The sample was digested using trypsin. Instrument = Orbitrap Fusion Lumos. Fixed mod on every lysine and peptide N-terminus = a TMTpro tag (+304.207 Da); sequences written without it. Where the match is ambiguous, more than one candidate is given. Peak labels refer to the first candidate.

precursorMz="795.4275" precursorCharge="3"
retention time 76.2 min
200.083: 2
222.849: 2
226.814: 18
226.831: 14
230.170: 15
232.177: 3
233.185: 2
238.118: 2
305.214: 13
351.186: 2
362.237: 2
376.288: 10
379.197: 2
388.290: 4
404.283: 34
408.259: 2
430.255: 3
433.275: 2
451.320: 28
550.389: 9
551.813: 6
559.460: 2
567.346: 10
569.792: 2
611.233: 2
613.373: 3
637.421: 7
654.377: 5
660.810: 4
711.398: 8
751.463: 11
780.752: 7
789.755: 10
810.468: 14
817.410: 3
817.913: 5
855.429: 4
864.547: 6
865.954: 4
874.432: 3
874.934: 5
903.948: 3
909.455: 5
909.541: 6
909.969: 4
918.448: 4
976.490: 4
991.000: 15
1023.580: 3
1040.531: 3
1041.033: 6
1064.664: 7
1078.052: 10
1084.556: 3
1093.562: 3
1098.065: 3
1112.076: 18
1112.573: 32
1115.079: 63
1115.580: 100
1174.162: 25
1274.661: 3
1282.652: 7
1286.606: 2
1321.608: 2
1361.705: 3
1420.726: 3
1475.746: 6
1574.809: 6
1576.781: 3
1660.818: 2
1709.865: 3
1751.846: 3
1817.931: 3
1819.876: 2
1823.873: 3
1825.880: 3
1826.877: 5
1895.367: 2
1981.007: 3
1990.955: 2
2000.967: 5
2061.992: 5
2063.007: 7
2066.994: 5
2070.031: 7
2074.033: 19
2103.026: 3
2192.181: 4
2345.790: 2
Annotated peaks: 305.214 cleaved tag, 376.288 a(1), 404.283 b(1), 451.320 y(1), 550.389 y(2), 567.346 b(2), 637.421 y(3), 654.377 b(3), 711.398 b(4), 751.463 y(4), 789.755 p-NH3 3+, 810.468 b(5), 864.547 y(5), 865.954 y(14) 2+, 909.541 b(6), 991.000 y(16) 2+, 1023.580 b(7), 1064.664 y(7), 1274.661 y(9), 1361.705 y(10), 1475.746 y(11), 1574.809 y(12), 1817.931 y(15), 1981.007 y(16)
Candidate peptides:
* VYSGVVNSGDTVLNSVK and a potassium ion in place of a proton (+37.956 Da), position not fixed by the fragments, 0.90
Neutral mass: 2383.261 Da